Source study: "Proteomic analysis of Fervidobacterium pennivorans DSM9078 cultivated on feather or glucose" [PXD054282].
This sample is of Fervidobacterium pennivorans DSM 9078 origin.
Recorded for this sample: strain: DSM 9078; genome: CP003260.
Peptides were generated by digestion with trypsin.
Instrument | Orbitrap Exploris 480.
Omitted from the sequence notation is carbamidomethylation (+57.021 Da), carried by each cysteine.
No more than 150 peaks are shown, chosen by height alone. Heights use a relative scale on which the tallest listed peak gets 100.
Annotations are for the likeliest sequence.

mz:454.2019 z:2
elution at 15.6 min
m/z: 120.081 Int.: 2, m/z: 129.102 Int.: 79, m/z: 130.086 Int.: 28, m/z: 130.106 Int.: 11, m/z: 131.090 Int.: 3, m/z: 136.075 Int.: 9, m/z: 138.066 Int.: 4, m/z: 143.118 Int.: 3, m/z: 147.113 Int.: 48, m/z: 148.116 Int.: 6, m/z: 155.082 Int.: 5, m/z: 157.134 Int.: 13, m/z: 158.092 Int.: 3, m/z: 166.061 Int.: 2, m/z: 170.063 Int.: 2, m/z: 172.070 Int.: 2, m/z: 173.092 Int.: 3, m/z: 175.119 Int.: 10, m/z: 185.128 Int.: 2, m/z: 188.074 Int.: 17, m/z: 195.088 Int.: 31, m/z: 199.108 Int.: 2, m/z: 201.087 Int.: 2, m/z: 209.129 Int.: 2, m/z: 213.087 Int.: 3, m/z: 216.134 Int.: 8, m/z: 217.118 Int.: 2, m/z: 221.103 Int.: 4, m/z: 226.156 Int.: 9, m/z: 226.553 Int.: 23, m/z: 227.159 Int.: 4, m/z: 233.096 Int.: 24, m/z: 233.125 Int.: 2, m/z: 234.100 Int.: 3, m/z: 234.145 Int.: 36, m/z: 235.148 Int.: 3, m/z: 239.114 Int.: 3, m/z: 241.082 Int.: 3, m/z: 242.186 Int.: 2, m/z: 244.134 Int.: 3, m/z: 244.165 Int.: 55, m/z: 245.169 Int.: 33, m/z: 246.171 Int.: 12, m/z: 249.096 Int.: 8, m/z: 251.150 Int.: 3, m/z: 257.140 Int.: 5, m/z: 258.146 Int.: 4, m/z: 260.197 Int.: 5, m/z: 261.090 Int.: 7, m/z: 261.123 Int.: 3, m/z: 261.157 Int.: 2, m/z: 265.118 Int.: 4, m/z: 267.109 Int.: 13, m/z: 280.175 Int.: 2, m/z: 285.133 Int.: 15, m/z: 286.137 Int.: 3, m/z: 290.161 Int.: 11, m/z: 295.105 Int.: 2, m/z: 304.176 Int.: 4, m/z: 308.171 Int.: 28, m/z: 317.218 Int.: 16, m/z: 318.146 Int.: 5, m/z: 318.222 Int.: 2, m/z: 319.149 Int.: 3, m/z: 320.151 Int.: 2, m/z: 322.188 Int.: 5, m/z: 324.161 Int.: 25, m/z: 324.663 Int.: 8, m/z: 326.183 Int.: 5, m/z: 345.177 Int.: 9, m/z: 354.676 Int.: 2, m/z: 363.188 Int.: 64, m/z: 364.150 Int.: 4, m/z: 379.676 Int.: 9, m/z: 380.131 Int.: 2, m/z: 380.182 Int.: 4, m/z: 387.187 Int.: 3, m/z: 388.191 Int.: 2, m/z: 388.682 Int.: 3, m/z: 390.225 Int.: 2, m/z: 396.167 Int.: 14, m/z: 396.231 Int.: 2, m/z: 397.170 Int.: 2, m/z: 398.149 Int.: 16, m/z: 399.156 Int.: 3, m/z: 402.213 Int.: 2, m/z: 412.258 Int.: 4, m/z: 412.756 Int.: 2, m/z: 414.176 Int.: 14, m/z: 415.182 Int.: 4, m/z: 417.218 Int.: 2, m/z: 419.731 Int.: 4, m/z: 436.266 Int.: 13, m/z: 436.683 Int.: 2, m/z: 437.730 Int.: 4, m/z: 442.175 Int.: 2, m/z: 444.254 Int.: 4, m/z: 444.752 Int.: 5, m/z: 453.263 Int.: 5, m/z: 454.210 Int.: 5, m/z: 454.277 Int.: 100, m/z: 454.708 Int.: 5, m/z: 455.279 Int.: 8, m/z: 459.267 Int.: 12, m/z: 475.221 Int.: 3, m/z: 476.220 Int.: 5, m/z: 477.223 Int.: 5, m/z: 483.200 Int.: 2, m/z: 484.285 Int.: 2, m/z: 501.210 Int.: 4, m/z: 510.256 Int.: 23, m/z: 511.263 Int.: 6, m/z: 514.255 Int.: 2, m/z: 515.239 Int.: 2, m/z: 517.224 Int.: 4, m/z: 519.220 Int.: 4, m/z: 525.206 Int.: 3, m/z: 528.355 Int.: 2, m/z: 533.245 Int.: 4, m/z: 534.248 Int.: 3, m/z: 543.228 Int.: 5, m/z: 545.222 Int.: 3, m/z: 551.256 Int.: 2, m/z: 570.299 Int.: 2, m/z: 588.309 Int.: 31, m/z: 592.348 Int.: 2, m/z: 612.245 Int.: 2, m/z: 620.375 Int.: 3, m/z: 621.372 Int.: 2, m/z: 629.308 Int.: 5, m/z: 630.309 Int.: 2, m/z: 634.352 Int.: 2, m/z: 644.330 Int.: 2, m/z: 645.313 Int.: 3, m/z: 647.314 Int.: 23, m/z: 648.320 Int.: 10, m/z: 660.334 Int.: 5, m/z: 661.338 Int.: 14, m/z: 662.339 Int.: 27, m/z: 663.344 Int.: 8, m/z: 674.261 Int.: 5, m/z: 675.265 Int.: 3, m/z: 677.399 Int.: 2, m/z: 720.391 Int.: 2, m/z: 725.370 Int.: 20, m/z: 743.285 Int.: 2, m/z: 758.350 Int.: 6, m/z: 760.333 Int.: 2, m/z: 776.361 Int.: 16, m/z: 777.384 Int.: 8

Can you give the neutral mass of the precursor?
906.389 Da, from (m/z − 1.00728) × 2.

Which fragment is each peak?
147.113 = y1 +K, 234.145 = y2 +S, 363.188 = y3 +E, 510.256 = y4 +F, 647.314 = y5 +H, 324.161 = y5(2+), 776.361 = y6 +E, 388.682 = y6(2+), 261.090 = b2 +ME, 398.149 = b3 +H, 545.222 = b4 +F, 674.261 = b5 +E, 129.102 = y1-H2O, 130.086 = y1-NH3, 216.134 = y2-H2O, 217.118 = y2-NH3, 345.177 = y3-H2O, 629.308 = y5-H2O, 758.350 = y6-H2O, 379.676 = y6-H2O(2+), 743.285 = b6-H2O, 233.096 = a2, 517.224 = a4, 364.150 = int FES, 396.167 = int EHF-H2O, 414.176 = int EHF, 501.210 = int HFES, 120.081 = F immonium, 130.106 = y1-H2O isotope, 131.090 = y1-NH3 isotope, 148.116 = y1 isotope, 234.100 = a2 isotope, 235.148 = y2 isotope, 324.663 = y5(2+) isotope, 397.170 = int EHF-H2O isotope, 399.156 = b3 isotope, 415.182 = int EHF isotope, 511.263 = y4 isotope, 630.309 = y5-H2O isotope, 648.320 = y5 isotope, 675.265 = b5 isotope

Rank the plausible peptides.
MEHFESK
ID confidence: confident, 99%
Other contenders: nothing close